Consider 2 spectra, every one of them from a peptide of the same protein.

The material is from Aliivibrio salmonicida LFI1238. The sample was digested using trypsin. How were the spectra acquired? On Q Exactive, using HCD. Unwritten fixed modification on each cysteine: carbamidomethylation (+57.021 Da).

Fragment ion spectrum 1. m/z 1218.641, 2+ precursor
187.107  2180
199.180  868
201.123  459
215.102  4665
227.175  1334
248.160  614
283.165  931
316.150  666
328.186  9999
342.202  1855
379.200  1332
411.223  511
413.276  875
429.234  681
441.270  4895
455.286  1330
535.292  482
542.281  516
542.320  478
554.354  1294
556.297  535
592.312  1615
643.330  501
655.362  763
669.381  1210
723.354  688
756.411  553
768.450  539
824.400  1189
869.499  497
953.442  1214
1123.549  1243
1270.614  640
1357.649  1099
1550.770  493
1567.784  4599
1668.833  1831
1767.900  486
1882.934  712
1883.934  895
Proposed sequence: DVLLLDVTPLSFGIETMGGVMTK (very high)
Annotation: 248.160 y2 +TK; 379.200 y3 +M; 535.292 y5 +GV; 592.312 y6 +G; 723.354 y7 +M; 824.400 y8 +T; 953.442 y9 +E; 1123.549 y11 +GI; 1270.614 y12 +F; 1357.649 y13 +S; 1567.784 y15 +PL; 1668.833 y16 +T; 1767.900 y17 +V; 1882.934 y18 +D; 215.102 b2 +DV; 328.186 b3 +L; 441.270 b4 +L; 554.354 b5 +L; 669.381 b6 +D; 768.450 b7 +V; 869.499 b8 +T; 1550.770 y15-17; 187.107 a2; 413.276 a4; 199.180 int LL-28; 201.123 int VT; 227.175 int LL; 316.150 int DVT; 342.202 int LLD; 429.234 int LDVT; 455.286 int LLLD; 1883.934 y18 iso1

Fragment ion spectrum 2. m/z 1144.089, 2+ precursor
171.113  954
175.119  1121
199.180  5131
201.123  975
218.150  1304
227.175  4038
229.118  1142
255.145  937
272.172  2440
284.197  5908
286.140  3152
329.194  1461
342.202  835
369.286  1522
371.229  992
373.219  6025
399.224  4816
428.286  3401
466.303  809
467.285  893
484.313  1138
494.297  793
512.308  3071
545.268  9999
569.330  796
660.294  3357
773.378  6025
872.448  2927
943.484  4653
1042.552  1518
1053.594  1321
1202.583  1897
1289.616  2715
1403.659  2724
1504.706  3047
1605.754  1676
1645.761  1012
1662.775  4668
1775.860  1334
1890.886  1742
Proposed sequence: IIGIDLGTTNSCVAVLDGDTPR (very high)
Annotation: 175.119 y1 +R; 272.172 y2 +P; 373.219 y3 +T; 545.268 y5 +GD; 660.294 y6 +D; 773.378 y7 +L; 872.448 y8 +V; 943.484 y9 +A; 1042.552 y10 +V; 1202.583 y11 +C; 1289.616 y12 +S; 1403.659 y13 +N; 1504.706 y14 +T; 1605.754 y15 +T; 1662.775 y16 +G; 1775.860 y17 +L; 1890.886 y18 +D; 227.175 b2 +II; 284.197 b3 +G; 512.308 b5 +ID; 255.145 y2-17; 1645.761 y16-17; 494.297 b5-18; 199.180 a2; 484.313 a5; 171.113 int IG; 201.123 int ID-28; 229.118 int ID; 286.140 int GID; 342.202 int IDL; 399.224 int IGID

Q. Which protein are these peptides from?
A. Chaperone protein DnaK (dnaK, B6EKA1).

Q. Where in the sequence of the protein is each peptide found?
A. IIGIDLGTTNSCVAVLDGDTPR (4-25), DVLLLDVTPLSFGIETMGGVMTK (387-409).

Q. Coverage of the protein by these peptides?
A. Of the 633 residues in the protein, the peptides cover 45, or 7%.